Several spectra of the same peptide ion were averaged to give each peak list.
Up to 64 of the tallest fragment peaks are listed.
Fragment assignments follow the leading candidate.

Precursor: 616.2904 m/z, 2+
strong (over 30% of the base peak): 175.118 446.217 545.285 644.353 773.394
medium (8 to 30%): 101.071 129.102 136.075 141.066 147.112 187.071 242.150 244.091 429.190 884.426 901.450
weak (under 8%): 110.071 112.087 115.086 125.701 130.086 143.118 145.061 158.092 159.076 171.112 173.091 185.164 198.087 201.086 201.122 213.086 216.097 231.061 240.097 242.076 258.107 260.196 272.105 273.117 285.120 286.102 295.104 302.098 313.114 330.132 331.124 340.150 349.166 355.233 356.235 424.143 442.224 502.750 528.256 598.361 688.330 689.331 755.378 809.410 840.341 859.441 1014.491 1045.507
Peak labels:
101.07	imm Q
112.09	imm R-NH3
145.06	int(GS)
158.09	y1-NH3
159.08	a2
175.12	y1
187.07	b2
216.10	a3
240.10	int(QE-H2O)
244.09	b3
258.11	int(QE)
272.11	int(PC(pam))
273.12	int(GSQ)
313.11	b4-H2O
331.12	b4
349.17	y2
429.19	y3-NH3
442.22	y7-H2O^2
446.22	y3
528.26	y4-NH3
545.29	y4
644.35	y5
755.38	y6-H2O
773.39	y6
884.43	y7-NH3
901.45	y7
1045.51	y9
Possible peptides:
1. ADGSQEVVPC(pam)R - 0.99
PTMs: propionamide on C10; Elemental formula: C49H82N16O19S; Calculated mass: 1230.5663 Da; Matched intensity: 67%; Protein: Aconitate hydratase A (acnA, P25516); Organism: Escherichia coli

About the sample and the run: The sample originates from Escherichia coli. Fragmentation mode: HCD.